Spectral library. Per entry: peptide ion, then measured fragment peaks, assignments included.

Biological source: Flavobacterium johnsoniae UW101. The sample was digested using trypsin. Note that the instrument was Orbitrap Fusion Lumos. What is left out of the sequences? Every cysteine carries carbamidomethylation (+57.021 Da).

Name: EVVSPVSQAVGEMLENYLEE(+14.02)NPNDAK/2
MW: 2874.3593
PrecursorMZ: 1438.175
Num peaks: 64
160.86 5
168.69 6
169.13 20 int. PV-CO
183.11 7
185.09 8 int. SP
187.11 8 int. VS
197.13 12 int. PV
201.12 17 a2
211.11 7 b2-H2O
218.15 14 y2
229.12 17 b2
255.95 6
266.15 15 int. VSP-H2O
278.11 6 int. NY
284.16 33 int. VSP
287.13 10 int. SQA
310.10 6
312.11 5
316.25 7
327.13 17 int. PND
328.18 8 b3
371.19 9 int. SPVS
374.21 8
386.20 10 int. VSQA
388.22 9
398.17 23 int. PNDA
412.22 20 int. PVSQ
415.22 9 b4
426.20 6
447.22 9 y4
463.22 6
465.25 8
483.25 23 int. PVSQA
494.26 9 b5-H2O
499.25 10
520.24 8 int. LENY
526.26 12 y5-H2O
544.27 100 y5
552.27 8
570.28 26
582.32 13 int. PVSQAV
596.26 7
641.28 8 y6-NH3
651.35 7
658.31 43 y6
669.35 11
741.69 8
801.37 41 y7
879.45 13 b9-H2O
897.46 17 b9
912.40 8 y8-H2O
930.41 31 y8
1043.49 21 y9
1081.49 11
1082.50 17
1206.56 11 y10
1284.63 7
1320.60 10 y11
1321.59 13 y11 M+1
1449.63 9 y12
1597.64 7
1693.75 8 y14
1879.83 13 y16
1907.78 8
Certainty: fairly confident

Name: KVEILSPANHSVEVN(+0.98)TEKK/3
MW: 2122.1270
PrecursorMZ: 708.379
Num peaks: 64
175.12 13
183.15 16
197.16 15
211.14 15 b2-NH3
215.14 23
228.17 16 b2
229.12 33
240.13 34
242.18 14
260.20 57
275.21 45 y2
339.20 14 b3-H2O
342.20 13 int. VEI
357.21 24 b3
407.26 20
433.24 32
482.71 15
490.70 22
491.21 27
495.70 51
504.70 38
505.30 62 y4
525.28 13
545.30 15 b10++
578.74 16
583.38 22 b5
588.82 13 b11++
620.32 43 y5
676.87 58
698.82 88
702.71 20 precursor-NH3+++
718.36 17 y13-H2O++
719.39 17 y6
727.37 33 y13++
762.87 14
770.88 15 y14++
771.38 24 y14++ M+1
827.35 16
827.42 15 y15++
847.45 18
848.44 29 y7
872.36 24
884.46 15
912.37 16
947.50 26 y8
948.49 39 y17++
952.55 19 b9
964.41 100
990.39 57
998.52 18
1008.40 60
1034.53 55 y9
1048.54 15
1059.42 21
1127.47 18
1155.47 25
1156.46 20
1171.59 20 y10
1222.53 14
1240.55 16
1259.55 14
1268.54 21
1453.72 29 y13
1540.76 15 y14
Certainty: confident